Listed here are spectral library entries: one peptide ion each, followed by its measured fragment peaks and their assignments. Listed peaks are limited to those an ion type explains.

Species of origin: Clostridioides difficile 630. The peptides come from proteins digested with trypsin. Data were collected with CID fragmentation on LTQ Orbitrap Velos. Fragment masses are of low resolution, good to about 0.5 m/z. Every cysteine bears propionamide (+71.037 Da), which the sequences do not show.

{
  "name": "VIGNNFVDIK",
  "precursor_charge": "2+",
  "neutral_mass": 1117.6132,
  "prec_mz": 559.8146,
  "ions": [[185.10, 11, "a_2"], [213.11, 9, "b_2"], [260.19, 7, "y_2"], [375.24, 7, "y_3"], [474.34, 4, "y_4"], [481.31, 3, "b_5-NH3"], [510.37, 17, "y_9++"], [550.99, 29, "precursor-H2O++"], [621.44, 4, "y_5"], [645.32, 3, "b_6"], [735.50, 5, "y_6"], [744.47, 3, "b_7"], [859.51, 15, "b_8"], [860.53, 3, "b_8 13C"], [906.49, 100, "y_8"], [907.51, 15, "y_8 13C"], [972.55, 4, "b_9"]]
}
Match confidence: 99%

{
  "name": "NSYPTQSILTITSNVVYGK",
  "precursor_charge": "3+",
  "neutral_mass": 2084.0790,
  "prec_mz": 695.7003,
  "ions": [[365.12, 12, "b_3"], [367.30, 27, "y_3"], [368.22, 4, "y_3 13C"], [466.34, 11, "y_4"], [544.49, 10, "b_10-H2O++"], [565.51, 3, "y_5"], [598.09, 7, "y_11++"], [601.02, 38, "b_11-H2O++"], [610.05, 4, "b_11++"], [651.70, 8, "b_12-H2O++"], [660.56, 20, "b_12++"], [679.45, 17, "y_6"], [680.59, 4, "y_6 13C"], [766.45, 29, "y_7"], [767.46, 10, "y_7 13C"], [778.50, 4, "b_7"], [810.69, 55, "b_15++"], [860.20, 100, "b_16++"], [867.54, 44, "y_8"], [868.55, 14, "y_8 13C"], [891.50, 10, "b_8"], [892.47, 3, "b_8 13C"], [932.71, 10, "b_17-H2O++"], [933.79, 10, "y_17-H2O++"], [941.68, 48, "b_17++"], [970.18, 6, "b_18++"], [980.67, 7, "y_9"], [981.62, 5, "y_9 13C"], [1004.66, 8, "b_9"], [1087.65, 6, "b_10-H2O"], [1088.68, 3, "b_10-H2O 13C"], [1105.72, 4, "b_10"], [1218.74, 9, "b_11"], [1219.70, 4, "b_11 13C"]]
}
Match confidence: 99%

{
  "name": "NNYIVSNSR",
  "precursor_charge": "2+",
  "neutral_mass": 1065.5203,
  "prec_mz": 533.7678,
  "ions": [[211.99, 6, "b_2-NH3"], [229.04, 18, "b_2"], [262.11, 5, "y_2"], [364.17, 3, "a_3"], [375.11, 5, "b_3-NH3"], [376.26, 9, "y_3"], [377.23, 2, "y_3 13C"], [392.15, 57, "b_3"], [393.10, 3, "b_3 13C"], [463.26, 50, "y_4"], [487.28, 3, "b_4-H2O"], [488.26, 15, "b_4-NH3"], [489.33, 5, "b_4-NH3 13C"], [505.18, 47, "b_4"], [506.34, 6, "b_4 13C"], [524.52, 60, "precursor-H2O++"], [562.30, 100, "y_5"], [563.25, 8, "y_5 13C"], [587.20, 12, "b_5-NH3"], [604.28, 23, "b_5"], [657.42, 2, "y_6-H2O"], [675.39, 81, "y_6"], [676.39, 9, "y_6 13C"], [691.40, 5, "b_6"], [805.45, 3, "b_7"], [838.42, 51, "y_7"], [839.49, 9, "y_7 13C"]]
}
Match confidence: 99%

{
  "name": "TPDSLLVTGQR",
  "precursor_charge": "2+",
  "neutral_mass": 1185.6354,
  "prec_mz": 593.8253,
  "ions": [[314.19, 9, "b_3"], [360.19, 28, "y_3"], [461.26, 83, "y_4"], [462.24, 10, "y_4 13C"], [496.29, 29, "b_5-H2O"], [514.31, 27, "b_5"], [543.47, 39, "y_10++"], [560.35, 96, "y_5"], [561.43, 25, "y_5 13C"], [585.00, 89, "precursor-H2O++"], [609.35, 25, "b_6-H2O"], [627.32, 30, "b_6"], [673.41, 100, "y_6"], [674.40, 17, "y_6 13C"], [708.44, 17, "b_7-H2O"], [726.42, 29, "b_7"], [727.53, 8, "b_7 13C"], [786.47, 28, "y_7"], [809.47, 11, "b_8-H2O"], [827.44, 11, "b_8"], [873.49, 22, "y_8"], [988.54, 24, "y_9"]]
}
Match confidence: 99%

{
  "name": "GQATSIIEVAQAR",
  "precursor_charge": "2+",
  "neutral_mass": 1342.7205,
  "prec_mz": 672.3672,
  "ions": [[246.15, 7, "y_2"], [257.11, 4, "b_3"], [356.34, 3, "y_3-H2O"], [358.25, 5, "b_4"], [374.27, 43, "y_3"], [375.31, 3, "y_3 13C"], [445.30, 62, "y_4 or b_5"], [530.35, 3, "a_6"], [540.31, 19, "b_6-H2O"], [544.35, 37, "y_5"], [545.36, 5, "y_5 13C"], [558.27, 27, "b_6"], [559.26, 4, "b_6 13C"], [653.49, 19, "b_7-H2O"], [663.54, 67, "precursor-H2O++"], [782.52, 6, "b_8-H2O"], [783.62, 3, "b_8-H2O 13C"], [786.52, 100, "y_7"], [787.54, 27, "y_7 13C"], [800.46, 17, "b_8"], [801.56, 4, "b_8 13C"], [881.51, 12, "b_9-H2O"], [899.56, 62, "y_8"], [900.57, 20, "y_8 13C"], [952.57, 10, "b_10-H2O"], [970.56, 40, "b_10"], [971.61, 8, "b_10 13C"], [986.65, 31, "y_9"], [987.62, 9, "y_9 13C"], [1087.71, 21, "y_10"], [1088.78, 6, "y_10 13C"], [1098.60, 21, "b_11"], [1099.65, 5, "b_11 13C"], [1158.72, 16, "y_11"], [1159.68, 7, "y_11 13C"], [1169.70, 8, "b_12"], [1170.81, 4, "b_12 13C"]]
}
Match confidence: 99%

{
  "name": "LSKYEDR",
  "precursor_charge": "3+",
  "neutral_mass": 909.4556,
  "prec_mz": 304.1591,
  "ions": [[355.85, 8, "y_5++"], [399.38, 100, "y_6++"], [582.29, 3, "y_4"]]
}
Match confidence: 99%